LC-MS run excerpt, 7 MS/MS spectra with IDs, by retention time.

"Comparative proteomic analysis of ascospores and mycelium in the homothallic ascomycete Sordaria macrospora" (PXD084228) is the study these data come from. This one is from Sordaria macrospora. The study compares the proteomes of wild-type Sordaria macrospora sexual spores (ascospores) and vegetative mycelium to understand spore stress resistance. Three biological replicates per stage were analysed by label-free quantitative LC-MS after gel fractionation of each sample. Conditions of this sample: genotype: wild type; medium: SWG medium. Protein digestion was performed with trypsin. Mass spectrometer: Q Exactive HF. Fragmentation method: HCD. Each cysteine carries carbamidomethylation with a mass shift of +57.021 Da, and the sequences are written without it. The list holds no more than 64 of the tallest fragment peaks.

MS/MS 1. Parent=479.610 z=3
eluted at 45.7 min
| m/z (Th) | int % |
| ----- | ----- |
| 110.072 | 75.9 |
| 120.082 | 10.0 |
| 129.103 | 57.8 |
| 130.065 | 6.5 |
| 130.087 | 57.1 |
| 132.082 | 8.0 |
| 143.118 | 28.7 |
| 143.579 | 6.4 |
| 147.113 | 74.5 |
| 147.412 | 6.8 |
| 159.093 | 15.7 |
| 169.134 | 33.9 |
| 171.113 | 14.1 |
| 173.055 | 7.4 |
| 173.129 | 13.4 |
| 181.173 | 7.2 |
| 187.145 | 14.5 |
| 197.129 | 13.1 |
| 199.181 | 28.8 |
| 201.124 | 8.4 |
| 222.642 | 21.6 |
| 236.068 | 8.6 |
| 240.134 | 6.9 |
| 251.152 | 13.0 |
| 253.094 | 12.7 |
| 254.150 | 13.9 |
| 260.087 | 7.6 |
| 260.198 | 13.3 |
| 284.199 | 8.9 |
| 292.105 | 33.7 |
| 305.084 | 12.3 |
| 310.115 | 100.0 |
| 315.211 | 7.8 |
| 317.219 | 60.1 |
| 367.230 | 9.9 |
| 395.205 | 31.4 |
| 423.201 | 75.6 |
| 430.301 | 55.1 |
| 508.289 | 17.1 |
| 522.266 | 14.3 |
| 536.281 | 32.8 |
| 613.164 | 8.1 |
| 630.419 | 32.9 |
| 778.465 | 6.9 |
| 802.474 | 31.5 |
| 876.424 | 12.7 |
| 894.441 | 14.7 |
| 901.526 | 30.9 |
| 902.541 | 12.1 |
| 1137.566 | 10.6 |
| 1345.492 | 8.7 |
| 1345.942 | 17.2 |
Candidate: LGDHLVGDSLLGIK (0.99)
Modifications: none | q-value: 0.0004 | Protein match: 3,2-trans-enoyl-CoA isomerase (SMACR_06710, A0A8S8ZPV2) | Order not fixed by the main ion series: L1-G2, D3-H4, G7-D8
Annotated peaks: Imm-H 110.072, y1-18 129.103, y1-17 130.087, a2 143.118, y1 147.113, b2 171.113, GD internal 173.055, SL-28 internal 173.129, SL internal 201.124, HL internal 251.152, DH internal 253.094, GDS internal 260.087, y2 260.198, LLG internal 284.199, GDH internal 310.115, y3 317.219, b8-18^2 395.205, b4 423.201, y4 430.301, a5 508.289, b5 536.281, y6 630.419, y8 802.474, b9-18 876.424, b9 894.441, y9 901.526

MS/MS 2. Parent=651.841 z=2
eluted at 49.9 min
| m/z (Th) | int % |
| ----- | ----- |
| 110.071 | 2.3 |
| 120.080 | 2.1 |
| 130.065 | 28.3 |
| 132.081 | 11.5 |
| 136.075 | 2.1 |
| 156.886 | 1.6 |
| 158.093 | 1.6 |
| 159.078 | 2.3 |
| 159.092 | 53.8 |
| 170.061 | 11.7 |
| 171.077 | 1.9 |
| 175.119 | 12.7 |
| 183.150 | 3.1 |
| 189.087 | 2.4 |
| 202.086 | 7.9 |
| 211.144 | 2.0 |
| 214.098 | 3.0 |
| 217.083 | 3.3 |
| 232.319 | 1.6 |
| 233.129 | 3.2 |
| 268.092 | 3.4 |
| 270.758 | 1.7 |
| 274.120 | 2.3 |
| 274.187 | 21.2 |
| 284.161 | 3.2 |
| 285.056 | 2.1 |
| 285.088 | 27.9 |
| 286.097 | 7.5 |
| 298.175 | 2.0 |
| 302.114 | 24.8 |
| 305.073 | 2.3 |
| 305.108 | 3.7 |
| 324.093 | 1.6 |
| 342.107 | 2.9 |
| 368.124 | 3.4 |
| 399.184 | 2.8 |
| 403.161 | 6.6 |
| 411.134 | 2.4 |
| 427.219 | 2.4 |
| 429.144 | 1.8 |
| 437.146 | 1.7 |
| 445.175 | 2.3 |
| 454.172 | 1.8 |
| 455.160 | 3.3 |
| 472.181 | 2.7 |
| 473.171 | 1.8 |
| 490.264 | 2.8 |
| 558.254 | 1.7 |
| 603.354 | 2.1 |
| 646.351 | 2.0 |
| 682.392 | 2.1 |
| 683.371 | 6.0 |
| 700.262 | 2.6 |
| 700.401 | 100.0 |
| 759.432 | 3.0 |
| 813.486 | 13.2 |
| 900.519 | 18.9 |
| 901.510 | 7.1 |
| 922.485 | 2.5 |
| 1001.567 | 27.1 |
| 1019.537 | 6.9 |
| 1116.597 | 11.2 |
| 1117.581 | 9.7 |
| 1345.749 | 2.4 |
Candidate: WDTSLPLSEVR (0.99)
Modifications: none | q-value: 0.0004 | Protein match: Uncharacterized protein (SMACR_09397, A0A8S8ZFY6) | Order not fixed by the main ion series: S8-E9
Annotated peaks: y1-17 158.093, Imm-W 159.092, TS-18 internal 171.077, y1 175.119, LP-28 internal 183.150, TS internal 189.087, LP internal 211.144, DT internal 217.083, a2 274.120, y2 274.187, SLP internal 298.175, b2 302.114, b3 403.161, PLSE internal 427.219, b4-18 472.181, y4 490.264, y5 603.354, y6-18 682.392, y6-17 683.371, y6 700.401, y7 813.486, y8 900.519, y9 1001.567, y10 1116.597

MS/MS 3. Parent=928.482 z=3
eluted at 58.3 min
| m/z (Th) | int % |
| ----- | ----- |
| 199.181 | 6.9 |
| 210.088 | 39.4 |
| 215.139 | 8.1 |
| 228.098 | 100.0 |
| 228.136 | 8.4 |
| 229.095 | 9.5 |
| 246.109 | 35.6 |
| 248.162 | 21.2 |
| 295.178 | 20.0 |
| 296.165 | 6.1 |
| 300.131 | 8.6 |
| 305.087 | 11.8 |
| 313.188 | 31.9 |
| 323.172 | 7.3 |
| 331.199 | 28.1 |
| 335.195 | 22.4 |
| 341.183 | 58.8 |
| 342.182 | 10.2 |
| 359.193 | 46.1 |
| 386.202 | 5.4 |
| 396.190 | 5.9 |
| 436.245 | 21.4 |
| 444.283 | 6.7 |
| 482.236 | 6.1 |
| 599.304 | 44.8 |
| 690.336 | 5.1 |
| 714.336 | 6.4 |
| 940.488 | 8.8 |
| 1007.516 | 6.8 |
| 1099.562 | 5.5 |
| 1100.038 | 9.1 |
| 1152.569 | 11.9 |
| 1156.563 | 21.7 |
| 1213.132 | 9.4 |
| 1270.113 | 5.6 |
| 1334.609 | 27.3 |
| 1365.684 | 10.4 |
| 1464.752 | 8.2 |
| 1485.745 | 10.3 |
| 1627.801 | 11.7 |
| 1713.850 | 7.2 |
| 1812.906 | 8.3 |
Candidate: GSTIINNASINAYVGRPDLLDYTSTK (0.99)
Modifications: none | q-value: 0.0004 | Protein match: Oxidoreductase (SMACR_08481, A0A8S8ZJW1) | Order not fixed by the main ion series: G1-T3, N7-I10, N11-A12, G15-R16, P17-D18, T25-K26
Annotated peaks: TI internal 215.139, b3-18 228.098, IN internal 228.136, NN internal 229.095, b3 246.109, y2 248.162, NNA internal 300.131, a4 331.199, y3 335.195, b4-18 341.183, b4 359.193, NASI internal 386.202, y4 436.245, y5 599.304, y6 714.336, y8 940.488, y20^2 1099.562, y10 1152.569, y21^2 1156.563, y22^2 1213.132, y12 1365.684, y13 1464.752, y14 1627.801, y16 1812.906

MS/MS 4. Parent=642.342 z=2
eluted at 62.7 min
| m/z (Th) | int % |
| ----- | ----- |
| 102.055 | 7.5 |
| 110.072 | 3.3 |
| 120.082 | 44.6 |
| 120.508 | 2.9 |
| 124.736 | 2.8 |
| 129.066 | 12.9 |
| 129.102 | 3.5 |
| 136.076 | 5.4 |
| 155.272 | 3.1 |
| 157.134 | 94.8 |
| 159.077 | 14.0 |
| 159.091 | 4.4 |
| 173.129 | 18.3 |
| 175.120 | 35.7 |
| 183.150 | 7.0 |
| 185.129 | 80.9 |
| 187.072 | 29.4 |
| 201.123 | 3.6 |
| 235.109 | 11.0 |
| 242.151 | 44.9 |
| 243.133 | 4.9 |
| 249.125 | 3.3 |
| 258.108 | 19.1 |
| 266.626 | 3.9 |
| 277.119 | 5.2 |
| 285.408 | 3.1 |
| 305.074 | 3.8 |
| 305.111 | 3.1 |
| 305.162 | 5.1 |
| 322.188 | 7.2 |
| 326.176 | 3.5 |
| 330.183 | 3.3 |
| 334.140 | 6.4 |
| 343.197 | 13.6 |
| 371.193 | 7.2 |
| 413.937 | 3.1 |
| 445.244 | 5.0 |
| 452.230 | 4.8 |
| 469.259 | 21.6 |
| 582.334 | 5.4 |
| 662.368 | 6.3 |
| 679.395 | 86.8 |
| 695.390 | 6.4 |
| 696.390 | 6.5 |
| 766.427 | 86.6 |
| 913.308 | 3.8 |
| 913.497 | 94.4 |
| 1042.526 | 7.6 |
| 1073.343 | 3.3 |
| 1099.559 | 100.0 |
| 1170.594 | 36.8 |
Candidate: LAGEFSPIFFR (0.99)
Modifications: none | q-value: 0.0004 | Protein match: Endonuclease/exonuclease/phosphatase domain-containing protein (SMACR_02546, A0A8S8ZST3) | Order not fixed by the main ion series: P7-I8
Annotated peaks: Imm-E 102.055, Imm-F 120.082, AG internal 129.066, a2 157.134, GE-28 internal 159.077, y1 175.120, b2 185.129, GE internal 187.072, FS internal 235.109, b3 242.151, EF-28 internal 249.125, AGE internal 258.108, EF internal 277.119, y2-17 305.162, y2 322.188, GEF internal 334.140, a4 343.197, b4 371.193, FSPI internal 445.244, y3-17 452.230, y3 469.259, y5-17 662.368, y5 679.395, y6 766.427, y7 913.497, y9 1099.559, y10 1170.594

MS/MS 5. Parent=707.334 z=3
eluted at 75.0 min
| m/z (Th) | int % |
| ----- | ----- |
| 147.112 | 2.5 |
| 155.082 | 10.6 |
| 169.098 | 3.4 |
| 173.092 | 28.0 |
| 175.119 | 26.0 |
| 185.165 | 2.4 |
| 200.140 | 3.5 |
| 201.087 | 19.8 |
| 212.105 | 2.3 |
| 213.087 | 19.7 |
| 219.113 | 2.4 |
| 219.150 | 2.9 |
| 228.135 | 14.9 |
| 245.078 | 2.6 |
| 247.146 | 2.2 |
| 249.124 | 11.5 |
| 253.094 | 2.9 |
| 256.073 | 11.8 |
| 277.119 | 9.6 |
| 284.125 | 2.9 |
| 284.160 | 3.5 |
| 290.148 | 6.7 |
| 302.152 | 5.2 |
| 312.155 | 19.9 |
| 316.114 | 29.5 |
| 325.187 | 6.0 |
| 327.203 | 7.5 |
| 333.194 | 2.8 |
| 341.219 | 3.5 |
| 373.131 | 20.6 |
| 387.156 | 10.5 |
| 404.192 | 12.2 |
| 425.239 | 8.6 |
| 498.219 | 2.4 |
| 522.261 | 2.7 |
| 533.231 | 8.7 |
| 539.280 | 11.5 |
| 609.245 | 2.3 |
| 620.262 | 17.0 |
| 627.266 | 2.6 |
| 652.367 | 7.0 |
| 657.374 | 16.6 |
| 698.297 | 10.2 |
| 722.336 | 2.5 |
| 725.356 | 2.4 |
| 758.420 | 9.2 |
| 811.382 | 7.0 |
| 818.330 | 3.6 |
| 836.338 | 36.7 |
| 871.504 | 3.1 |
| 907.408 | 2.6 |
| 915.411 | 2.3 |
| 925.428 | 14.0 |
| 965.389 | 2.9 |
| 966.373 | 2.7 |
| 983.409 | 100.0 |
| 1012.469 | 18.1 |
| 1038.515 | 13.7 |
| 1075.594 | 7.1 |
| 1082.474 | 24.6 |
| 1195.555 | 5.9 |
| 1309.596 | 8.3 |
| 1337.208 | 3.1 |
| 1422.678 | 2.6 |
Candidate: AEDAPDVLNLVFESSENDR (0.99)
Modifications: none | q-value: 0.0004 | Protein match: DNA sliding clamp PCNA (SMACR_04881, A0A8S8ZZH9) | Order not fixed by the main ion series: A1-E2, P5-V7, E13-S14
Annotated peaks: AP internal 169.098, a2 173.092, y1 175.119, LN-28 internal 200.140, b2 201.087, PD internal 213.087, VF-28 internal 219.150, LN internal 228.135, ED internal 245.078, VF internal 247.146, FE-28 internal 249.124, FE internal 277.119, DAP internal 284.125, y2 290.148, PDV internal 312.155, b3 316.114, VLN internal 327.203, LNL internal 341.219, b4 387.156, y3 404.192, PDVL internal 425.239, y4 533.231, PDVLN internal 539.280, y5 620.262, PDVLNL internal 652.367, b7 698.297, b8 811.382, y7-18 818.330, y7 836.338, b9-18 907.408, b9 925.428, y8-18 965.389, y8-17 966.373, y8 983.409, b10 1038.515, y9 1082.474, y10 1195.555, y11 1309.596, y12 1422.678

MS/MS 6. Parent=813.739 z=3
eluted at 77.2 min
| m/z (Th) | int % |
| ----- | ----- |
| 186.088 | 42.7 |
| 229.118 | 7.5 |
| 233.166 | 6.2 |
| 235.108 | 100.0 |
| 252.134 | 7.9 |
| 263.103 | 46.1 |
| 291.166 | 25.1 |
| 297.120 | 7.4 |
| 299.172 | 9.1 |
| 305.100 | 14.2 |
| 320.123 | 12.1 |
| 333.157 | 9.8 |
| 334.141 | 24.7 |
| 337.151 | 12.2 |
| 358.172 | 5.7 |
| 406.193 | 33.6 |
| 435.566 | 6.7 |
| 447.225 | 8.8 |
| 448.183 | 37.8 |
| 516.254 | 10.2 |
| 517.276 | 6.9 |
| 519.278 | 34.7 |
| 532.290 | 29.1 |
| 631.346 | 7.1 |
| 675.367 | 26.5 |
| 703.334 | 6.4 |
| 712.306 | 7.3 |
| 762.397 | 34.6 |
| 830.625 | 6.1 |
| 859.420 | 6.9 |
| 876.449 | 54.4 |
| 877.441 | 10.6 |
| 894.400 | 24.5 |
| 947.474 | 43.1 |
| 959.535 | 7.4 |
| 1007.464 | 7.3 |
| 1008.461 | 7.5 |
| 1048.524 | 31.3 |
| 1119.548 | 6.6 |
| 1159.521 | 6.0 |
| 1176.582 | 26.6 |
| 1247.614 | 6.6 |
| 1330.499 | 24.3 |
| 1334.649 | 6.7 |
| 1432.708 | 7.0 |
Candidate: DFGQIDAFIANAGATANSGVIDGSK (0.90)
Modifications: none | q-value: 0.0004 | Protein match: L-xylulose reductase (SMACR_05842, A0A8S8ZL83) | Order not fixed by the main ion series: D1-F2, I5-F8, A10-N11, G13-A14, G19-V20, G23-K25
Annotated peaks: GQ internal 186.088, ID internal 229.118, a2 235.108, b2 263.103, y3 291.166, GQI internal 299.172, b3 320.123, FGQ internal 333.157, DAF internal 334.141, ATAN internal 358.172, y4 406.193, IDAF internal 447.225, b4 448.183, y11-17^2 516.254, y5 519.278, y7 675.367, y8 762.397, y9-17 859.420, y9 876.449, b8 894.400, y10 947.474, y11 1048.524, y13 1176.582, y14 1247.614, y16 1432.708

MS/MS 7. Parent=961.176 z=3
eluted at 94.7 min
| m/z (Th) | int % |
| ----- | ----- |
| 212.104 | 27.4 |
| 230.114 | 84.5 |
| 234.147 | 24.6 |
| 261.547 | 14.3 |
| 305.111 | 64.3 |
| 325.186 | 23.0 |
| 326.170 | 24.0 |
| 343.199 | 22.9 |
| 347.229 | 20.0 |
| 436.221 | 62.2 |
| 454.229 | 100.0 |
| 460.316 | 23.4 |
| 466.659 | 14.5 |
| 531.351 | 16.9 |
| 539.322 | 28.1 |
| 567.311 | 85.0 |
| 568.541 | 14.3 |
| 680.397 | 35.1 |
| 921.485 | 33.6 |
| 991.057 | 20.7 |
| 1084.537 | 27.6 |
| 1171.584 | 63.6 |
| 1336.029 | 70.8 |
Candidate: [-17.0265]-QLTQILTQLQTSASTLSYTDSSALLSK (0.90)
Modifications: cyclisation to pyroglutamate on the N-terminus | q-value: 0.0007 | Protein match: CSN8/PSMD8/EIF3K domain-containing protein (SMACR_03534, A0A8S9A2V4) | Order not fixed by the main ion series: Q1-T3, T7-L16, T19-S22, S26-K27
Annotated peaks: TQ-18 internal 212.104, TQ internal 230.114, y2 234.147, LTQ-18 internal 325.186, b3 326.170, LTQ internal 343.199, y3 347.229, b4-18 436.221, b4 454.229, y4 460.316, y5 531.351, a5 539.322, b5 567.311, b6 680.397, y9 921.485, y10 1084.537, y11 1171.584